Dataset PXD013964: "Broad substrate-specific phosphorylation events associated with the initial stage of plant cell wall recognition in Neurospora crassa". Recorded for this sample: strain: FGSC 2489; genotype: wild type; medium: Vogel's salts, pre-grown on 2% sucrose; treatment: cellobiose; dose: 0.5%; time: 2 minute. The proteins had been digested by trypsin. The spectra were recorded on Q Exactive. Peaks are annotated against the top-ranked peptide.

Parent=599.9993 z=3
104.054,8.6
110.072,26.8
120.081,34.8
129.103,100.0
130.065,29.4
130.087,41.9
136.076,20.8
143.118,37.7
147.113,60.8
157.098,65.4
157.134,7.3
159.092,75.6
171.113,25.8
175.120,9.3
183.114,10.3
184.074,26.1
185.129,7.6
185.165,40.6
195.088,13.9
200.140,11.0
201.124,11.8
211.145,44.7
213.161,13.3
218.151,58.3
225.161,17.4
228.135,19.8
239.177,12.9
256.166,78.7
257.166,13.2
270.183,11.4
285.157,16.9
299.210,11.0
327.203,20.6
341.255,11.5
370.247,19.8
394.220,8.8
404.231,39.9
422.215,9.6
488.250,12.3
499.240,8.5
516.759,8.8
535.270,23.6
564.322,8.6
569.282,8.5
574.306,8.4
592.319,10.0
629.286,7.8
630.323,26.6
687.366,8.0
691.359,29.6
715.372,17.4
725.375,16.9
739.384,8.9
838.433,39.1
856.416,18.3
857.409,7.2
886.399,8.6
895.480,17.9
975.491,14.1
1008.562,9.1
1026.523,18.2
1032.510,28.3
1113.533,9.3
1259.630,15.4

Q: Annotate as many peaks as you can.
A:
* 147.113 = y1+
* 218.151 = y2+
* 404.231 = y3+
* 535.270 = y4+
* 691.359 = y6+
* 838.433 = y7+
* 975.491 = y8+
* 488.250 = y8++
* 1032.510 = y9+
* 516.759 = y9++
* 1259.630 = y12+
* 630.323 = y12++
* 715.372 = y14++
* 157.098 = b2+
* 256.166 = b3+
* 130.087 = y1-NH3+
* 200.140 = y2-H2O+
* 201.124 = y2-NH3+
* 129.103 = a2+
* 143.118 = internal IG-CO
* 171.113 = internal IG
* 185.165 = internal VI-CO
* 195.088 = internal GH
* 213.161 = internal VI
* 228.135 = internal GLG
* 270.183 = internal GVI
* 285.157 = internal GLGG
* 327.203 = internal GVIG
* 104.054 = imm(M)
* 110.072 = imm(H)
* 120.081 = imm(F)
* 159.092 = imm(W)

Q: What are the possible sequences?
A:
1) VGVIGLGGLGHFGVMWAK (firm, 99%)

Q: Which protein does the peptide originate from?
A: alcohol dehydrogenase (NADP(+)) (NCU08402, Q7SC51), residues 191 to 208.

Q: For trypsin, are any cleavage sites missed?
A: Zero.

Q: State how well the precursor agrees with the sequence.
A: The error is 0.0 ppm relative to the theoretical m/z of 599.9993.

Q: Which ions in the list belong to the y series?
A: y1, y2, y3, y4, y6, y7, y8, y9, y12 and y14.